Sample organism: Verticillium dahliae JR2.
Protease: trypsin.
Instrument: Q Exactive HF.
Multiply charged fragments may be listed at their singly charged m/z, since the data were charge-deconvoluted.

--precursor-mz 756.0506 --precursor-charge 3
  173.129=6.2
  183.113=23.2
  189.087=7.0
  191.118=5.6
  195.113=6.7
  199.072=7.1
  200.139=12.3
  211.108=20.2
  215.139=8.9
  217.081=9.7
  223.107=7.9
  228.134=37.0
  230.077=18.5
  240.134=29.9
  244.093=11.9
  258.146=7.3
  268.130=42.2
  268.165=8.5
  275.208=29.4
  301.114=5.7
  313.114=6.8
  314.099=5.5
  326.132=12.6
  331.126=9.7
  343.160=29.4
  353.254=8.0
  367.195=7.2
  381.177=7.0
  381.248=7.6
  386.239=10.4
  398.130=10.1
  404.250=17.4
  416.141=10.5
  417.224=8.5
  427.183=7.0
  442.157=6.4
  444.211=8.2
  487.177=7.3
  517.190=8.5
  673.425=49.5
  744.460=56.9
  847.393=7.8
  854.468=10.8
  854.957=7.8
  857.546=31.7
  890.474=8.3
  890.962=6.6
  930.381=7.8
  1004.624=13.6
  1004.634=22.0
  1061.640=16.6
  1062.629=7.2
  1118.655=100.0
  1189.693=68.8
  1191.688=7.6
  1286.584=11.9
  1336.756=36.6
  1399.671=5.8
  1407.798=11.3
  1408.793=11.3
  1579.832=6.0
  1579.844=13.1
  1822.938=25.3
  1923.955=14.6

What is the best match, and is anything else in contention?
INDTN[+0.9840]GAGDAFAGGFLAGLVEKK
Estimated confidence: probable, 90%
Also possible: none in contention

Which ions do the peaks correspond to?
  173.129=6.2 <?>
  183.113=23.2 <?>
  189.087=7.0 <internal-DT-CO>
  191.118=5.6 <?>
  195.113=6.7 <?>
  199.072=7.1 <internal-DT-H2O>
  200.139=12.3 <a2+>
  211.108=20.2 <b2-NH3+>
  215.139=8.9 <?>
  217.081=9.7 <internal-DT>
  223.107=7.9 <?>
  228.134=37.0 <b2+>
  230.077=18.5 <internal-ND>
  240.134=29.9 <internal-EK-H2O>
  244.093=11.9 <internal-N[+0.9840]GA>
  258.146=7.3 <internal-EK>
  268.130=42.2 <?>
  268.165=8.5 <?>
  275.208=29.4 <y2+>
  301.114=5.7 <internal-N[+0.9840]GAG>
  313.114=6.8 <internal-NDT-H2O>
  314.099=5.5 <?>
  326.132=12.6 <b3-NH3+>
  331.126=9.7 <internal-NDT>
  343.160=29.4 <b3+>
  353.254=8.0 <?>
  367.195=7.2 <?>
  381.177=7.0 <?>
  381.248=7.6 <?>
  386.239=10.4 <y3-H2O+>
  398.130=10.1 <?>
  404.250=17.4 <y3+>
  416.141=10.5 <?>
  417.224=8.5 <?>
  427.183=7.0 <b4-NH3+>
  442.157=6.4 <?>
  444.211=8.2 <b4+>
  487.177=7.3 <?>
  517.190=8.5 <?>
  673.425=49.5 <y6+>
  744.460=56.9 <y7+>
  847.393=7.8 <?>
  854.468=10.8 <?>
  854.957=7.8 <?>
  857.546=31.7 <y8+>
  890.474=8.3 <?>
  890.962=6.6 <?>
  930.381=7.8 <b10+>
  1004.624=13.6 <y9+>
  1004.634=22.0 <?>
  1061.640=16.6 <y10+>
  1062.629=7.2 <?>
  1118.655=100.0 <y11+>
  1189.693=68.8 <y12+>
  1191.688=7.6 <?>
  1286.584=11.9 <?>
  1336.756=36.6 <y13+>
  1399.671=5.8 <?>
  1407.798=11.3 <y14+>
  1408.793=11.3 <y14+ iso1>
  1579.832=6.0 <?>
  1579.844=13.1 <y16+>
  1822.938=25.3 <y19+>
  1923.955=14.6 <?>

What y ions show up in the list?
y2, y3, y6, y7, y8, y9, y10, y11, y12, y13, y14, y16 and y19.

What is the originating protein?
Adenosine kinase (BJF96_g1623, A0AA45AQI9), residues 291 to 313; it is shared, with other genes numbering 1.